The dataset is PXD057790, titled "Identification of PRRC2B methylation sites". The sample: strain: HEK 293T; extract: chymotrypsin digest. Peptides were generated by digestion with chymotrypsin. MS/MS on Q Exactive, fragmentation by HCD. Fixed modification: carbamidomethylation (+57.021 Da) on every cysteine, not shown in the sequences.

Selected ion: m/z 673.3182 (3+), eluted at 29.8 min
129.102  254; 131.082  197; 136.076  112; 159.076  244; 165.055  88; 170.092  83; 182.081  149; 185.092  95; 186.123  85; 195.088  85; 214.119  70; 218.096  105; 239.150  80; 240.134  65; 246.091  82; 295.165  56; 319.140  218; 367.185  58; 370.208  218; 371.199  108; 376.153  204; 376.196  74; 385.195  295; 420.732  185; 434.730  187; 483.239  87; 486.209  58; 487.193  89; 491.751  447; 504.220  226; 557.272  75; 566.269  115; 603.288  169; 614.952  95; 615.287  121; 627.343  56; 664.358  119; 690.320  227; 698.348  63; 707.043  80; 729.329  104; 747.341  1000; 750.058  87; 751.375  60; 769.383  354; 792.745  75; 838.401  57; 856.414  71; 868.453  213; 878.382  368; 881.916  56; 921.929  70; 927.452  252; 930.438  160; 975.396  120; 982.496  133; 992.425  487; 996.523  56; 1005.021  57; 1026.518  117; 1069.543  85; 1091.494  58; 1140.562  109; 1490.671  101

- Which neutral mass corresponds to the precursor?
  Using (m/z − 1.00728) × 3, the mass is 2016.933 Da.

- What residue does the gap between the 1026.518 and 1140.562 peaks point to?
  gap=114.044; residue=asparagine (N); residue mass=114.043

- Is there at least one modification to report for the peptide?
  Modifications to report: none.

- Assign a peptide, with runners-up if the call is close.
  {"ASPSGKPSGSAVNMGSVQGHY": "firm"}

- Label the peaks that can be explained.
  131.08 -> a2 | 136.08 -> Imm-Y | 159.08 -> b2 | 182.08 -> y1 | 185.09 -> int(SP) | 186.12 -> int(GK) | 195.09 -> int(GH) | 214.12 -> int(VN) | 218.10 -> int(NM-CO) | 246.09 -> int(NM) | 319.14 -> y2 | 370.21 -> int(PSGK) | 385.20 -> b9++ | 486.21 -> y4-H2O | 487.19 -> y4-NH3 | 504.22 -> y4 | 603.29 -> y5 | 690.32 -> y6 | 729.33 -> y7-H2O | 747.34 -> y7 | 751.38 -> b9-H2O | 769.38 -> b9 | 838.40 -> y17++ | 856.41 -> b10 | 878.38 -> y8 | 881.92 -> y18++ | 921.93 -> y19-NH3++ | 927.45 -> b11 | 930.44 -> y19++ | 975.40 -> y9-NH3 | 992.43 -> y9 | 1026.52 -> b12 | 1091.49 -> y10 | 1140.56 -> b13 | 1490.67 -> y15